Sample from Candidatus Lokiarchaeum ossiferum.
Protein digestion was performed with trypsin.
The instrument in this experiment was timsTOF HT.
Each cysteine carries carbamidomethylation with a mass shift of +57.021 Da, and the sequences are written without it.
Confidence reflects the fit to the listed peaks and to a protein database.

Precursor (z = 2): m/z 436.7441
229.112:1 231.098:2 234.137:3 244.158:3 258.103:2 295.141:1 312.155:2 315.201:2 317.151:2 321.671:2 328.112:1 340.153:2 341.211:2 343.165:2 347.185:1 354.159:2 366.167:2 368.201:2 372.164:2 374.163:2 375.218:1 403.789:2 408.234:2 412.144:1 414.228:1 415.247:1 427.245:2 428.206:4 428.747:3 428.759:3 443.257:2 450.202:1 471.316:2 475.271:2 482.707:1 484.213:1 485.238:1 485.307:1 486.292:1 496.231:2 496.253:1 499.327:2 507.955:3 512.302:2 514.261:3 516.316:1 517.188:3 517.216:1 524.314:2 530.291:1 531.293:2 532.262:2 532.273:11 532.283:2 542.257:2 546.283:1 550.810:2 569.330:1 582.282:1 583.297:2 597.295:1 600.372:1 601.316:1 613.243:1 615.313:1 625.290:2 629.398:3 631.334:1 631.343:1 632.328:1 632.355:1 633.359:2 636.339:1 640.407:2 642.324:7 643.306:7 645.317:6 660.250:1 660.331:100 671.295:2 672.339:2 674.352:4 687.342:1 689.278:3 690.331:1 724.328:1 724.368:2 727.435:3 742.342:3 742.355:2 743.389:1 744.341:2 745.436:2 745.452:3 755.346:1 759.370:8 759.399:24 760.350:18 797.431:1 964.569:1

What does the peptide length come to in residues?
Peptide length = 7 residues.

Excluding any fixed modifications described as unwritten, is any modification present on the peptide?
No, there is none to report.

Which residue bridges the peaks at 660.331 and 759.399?
Spacing 99.068 -> valine (V), residue mass 99.068.

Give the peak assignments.
514.261 y4-H2O, 532.273 y4, 569.330 b5, 642.324 y5-H2O, 643.306 y5-NH3, 660.331 y5, 759.399 y6

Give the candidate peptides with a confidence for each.
1) IVQEVER, high

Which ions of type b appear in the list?
b5.

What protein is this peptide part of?
Phosphoserine phosphatase (NEF87_004048, A0ABY6HWM6), residues 113 to 119.